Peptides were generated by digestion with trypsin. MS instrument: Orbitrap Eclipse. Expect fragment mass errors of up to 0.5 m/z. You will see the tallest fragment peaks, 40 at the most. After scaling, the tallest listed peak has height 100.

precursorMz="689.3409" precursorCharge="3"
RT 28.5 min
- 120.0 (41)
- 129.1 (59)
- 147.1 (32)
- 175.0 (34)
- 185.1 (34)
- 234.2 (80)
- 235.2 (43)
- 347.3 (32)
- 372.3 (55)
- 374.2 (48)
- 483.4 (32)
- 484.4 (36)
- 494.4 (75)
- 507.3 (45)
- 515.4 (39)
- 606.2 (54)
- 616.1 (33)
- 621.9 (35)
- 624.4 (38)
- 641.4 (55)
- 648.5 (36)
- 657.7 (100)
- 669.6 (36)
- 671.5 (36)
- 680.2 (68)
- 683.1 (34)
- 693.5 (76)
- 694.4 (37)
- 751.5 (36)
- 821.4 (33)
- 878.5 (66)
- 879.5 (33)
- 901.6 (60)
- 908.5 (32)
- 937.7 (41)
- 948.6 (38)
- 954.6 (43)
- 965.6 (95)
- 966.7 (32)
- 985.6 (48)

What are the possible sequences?
AKEQLAAQNFSGQSVM[+15.9949]GQR, probability 99%

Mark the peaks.
507.3 -> y(4), 693.5 -> y(6) +SV, 821.4 -> y(7) +Q, 878.5 -> y(8) +G, 965.6 -> y(9) +S, 483.4 -> y(9)²⁺, 954.6 -> b(9), 120.0 -> Imm-F, 694.4 -> y(6)+i, 879.5 -> y(8)+i, 966.7 -> y(9)+i

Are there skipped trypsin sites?
Missed cleavage count: 1; located after K2.

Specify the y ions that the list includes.
y4, y6, y7, y8 and y9.

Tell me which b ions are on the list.
b9.